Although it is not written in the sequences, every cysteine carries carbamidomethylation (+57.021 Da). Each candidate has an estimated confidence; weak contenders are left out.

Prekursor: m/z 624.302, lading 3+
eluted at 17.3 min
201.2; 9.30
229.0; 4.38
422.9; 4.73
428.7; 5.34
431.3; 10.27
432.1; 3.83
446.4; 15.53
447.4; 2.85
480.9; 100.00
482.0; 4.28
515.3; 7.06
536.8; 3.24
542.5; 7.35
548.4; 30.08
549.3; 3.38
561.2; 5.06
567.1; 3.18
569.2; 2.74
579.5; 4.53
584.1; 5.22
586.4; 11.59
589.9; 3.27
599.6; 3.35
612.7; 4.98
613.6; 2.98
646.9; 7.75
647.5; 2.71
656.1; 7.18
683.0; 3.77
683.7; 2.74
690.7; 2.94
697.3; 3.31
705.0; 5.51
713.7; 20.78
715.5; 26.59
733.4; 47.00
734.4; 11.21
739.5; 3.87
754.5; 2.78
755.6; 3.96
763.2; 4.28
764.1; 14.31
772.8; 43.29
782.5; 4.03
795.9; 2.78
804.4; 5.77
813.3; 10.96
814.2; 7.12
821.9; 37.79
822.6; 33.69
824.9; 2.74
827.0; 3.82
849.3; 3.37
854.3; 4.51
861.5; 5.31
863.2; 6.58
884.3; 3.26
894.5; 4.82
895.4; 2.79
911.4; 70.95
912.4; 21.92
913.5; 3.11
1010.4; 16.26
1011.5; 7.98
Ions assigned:
| m/z | ion |
|---|---|
| 480.9 | y9++ |
| 911.4 | b8 |
| 733.4 | y7 |
| 772.8 | y14++ |
| 821.9 | y15++ |
| 548.4 | y15+++ |
| 715.5 | y13++ |
| 912.4 | b8 M+1 |
| 713.7 | b13++ |
| 1010.4 | b9 |
| 446.4 | y4 |
| 586.4 | y16+++ |
| 734.4 | y7 M+1 |
| 813.3 | b15++ |
| 431.3 | y8++ |
| 201.2 | a2 |
| 1011.5 | b9 M+1 |
| 861.5 | y8 |
| 739.5 | b6 |
| 447.4 | y4 M+1 |
Possible identities:
#1 DIVNHCGDVKGDDVTVK (almost certain, 99%)
Mods: only the fixed ones
Elemental formula: C77H127N23O29S
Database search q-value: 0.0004

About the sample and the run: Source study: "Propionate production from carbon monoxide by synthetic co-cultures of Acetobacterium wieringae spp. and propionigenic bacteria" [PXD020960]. The study covers Acetobacterium wieringae and Anaerotignum neopropionicum DSM 3847. The study asks how a synthetic co-culture of the carboxydotrophic acetogen Acetobacterium wieringae strain JM and the propionigenic Anaerotignum neopropionicum converts carbon monoxide into propionate. Co-cultures grown on CO with acetate were sampled for proteomics at the acetogenic phase (day 4) and at later propionigenic phases (days 11 and 15); gel lanes were cut into slices and measured separately. Proteolytic enzyme: trypsin. Which instrument and fragmentation? LTQ Orbitrap and CID. Fragment m/z values are accurate only to about 0.5.